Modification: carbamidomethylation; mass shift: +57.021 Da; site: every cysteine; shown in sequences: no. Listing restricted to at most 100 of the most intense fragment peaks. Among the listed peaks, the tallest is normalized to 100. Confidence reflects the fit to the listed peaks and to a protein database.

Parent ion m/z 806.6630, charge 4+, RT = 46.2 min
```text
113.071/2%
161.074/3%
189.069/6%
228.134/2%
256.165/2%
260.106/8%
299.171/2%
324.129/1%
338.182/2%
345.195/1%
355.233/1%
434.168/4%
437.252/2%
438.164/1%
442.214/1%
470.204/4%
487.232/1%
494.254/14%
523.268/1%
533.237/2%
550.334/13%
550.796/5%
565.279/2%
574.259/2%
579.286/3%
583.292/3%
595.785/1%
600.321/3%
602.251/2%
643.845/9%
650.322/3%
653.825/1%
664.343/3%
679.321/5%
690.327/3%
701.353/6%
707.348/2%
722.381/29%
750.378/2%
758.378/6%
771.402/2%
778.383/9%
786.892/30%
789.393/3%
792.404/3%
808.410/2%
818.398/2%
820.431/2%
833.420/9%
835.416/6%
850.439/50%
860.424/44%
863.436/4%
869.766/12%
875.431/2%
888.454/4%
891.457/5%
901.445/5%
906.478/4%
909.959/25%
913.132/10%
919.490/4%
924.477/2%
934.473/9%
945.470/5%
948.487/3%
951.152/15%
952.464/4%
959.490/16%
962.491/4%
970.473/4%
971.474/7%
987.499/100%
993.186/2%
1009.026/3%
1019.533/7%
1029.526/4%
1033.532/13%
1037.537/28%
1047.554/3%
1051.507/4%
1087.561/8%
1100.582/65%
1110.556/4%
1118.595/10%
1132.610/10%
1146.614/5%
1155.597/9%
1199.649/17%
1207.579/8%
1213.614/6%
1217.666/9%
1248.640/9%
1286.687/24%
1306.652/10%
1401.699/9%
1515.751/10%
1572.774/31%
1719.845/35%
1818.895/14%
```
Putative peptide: GMALNLQADHVGVVVFGNDSVIHQGDLVYR 0.99
Molecular formula: C142H223N41O43S | Calculated mass: 3222.6244 Da | Precursor mass error: -0.5 ppm | Backbone bonds with an ion: 25 of 29 | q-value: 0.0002 | Protein: ATP synthase subunit alpha (PPAR00522_LOCUS16928, A0A7S0V9Y1) | Measured neutral mass: 3222.623 Da
Fragment assignments:
161.07,a2
189.07,b2
228.13,internal LN
256.17,internal VGV
260.11,b3
299.17,internal ALN
324.13,internal ADH
338.18,y2
355.23,internal VGVV
434.17,internal FGND
437.25,y3
470.20,b5-NH3
487.23,b5
494.25,y8^2
550.33,y4
550.80,y9^2
583.29,b6-NH3
595.79,b12-NH3^2
600.32,b6
643.85,y11^2
653.83,b13^2
701.35,y12^2
722.38,y6
758.38,y13^2
778.38,y14-NH3^2
786.89,y14^2
792.40,y29^4
833.42,y7-NH3
850.44,y7
860.42,y15^2
901.45,y16-NH3^2
909.96,y16^2
913.13,y25^3
951.15,y26^3
959.49,y17^2
970.47,y8-NH3
987.50,y8
1009.03,y18^2
1037.54,y19^2
1100.58,y9
1110.56,b22-NH3^2
1155.60,y21^2
1199.65,y10
1207.58,b12
1248.64,y23^2
1286.69,y11
1306.65,b13
1401.70,y12
1515.75,y13
1572.77,y14
1719.85,y15
1818.90,y16

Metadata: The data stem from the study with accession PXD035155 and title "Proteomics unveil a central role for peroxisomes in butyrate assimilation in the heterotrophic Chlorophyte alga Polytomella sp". Derived from Polytomella sp. SAG 198.80. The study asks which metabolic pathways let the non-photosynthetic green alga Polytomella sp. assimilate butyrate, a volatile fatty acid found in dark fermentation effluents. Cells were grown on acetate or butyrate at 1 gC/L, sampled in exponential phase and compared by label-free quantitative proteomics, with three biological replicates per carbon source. The sample: strain: SAG 198.80; material: cells; medium: HBP medium with butyrate (1 gC/L); time: exponential growth phase. Protease: trypsin. The mass spectrometer was Q Exactive HF.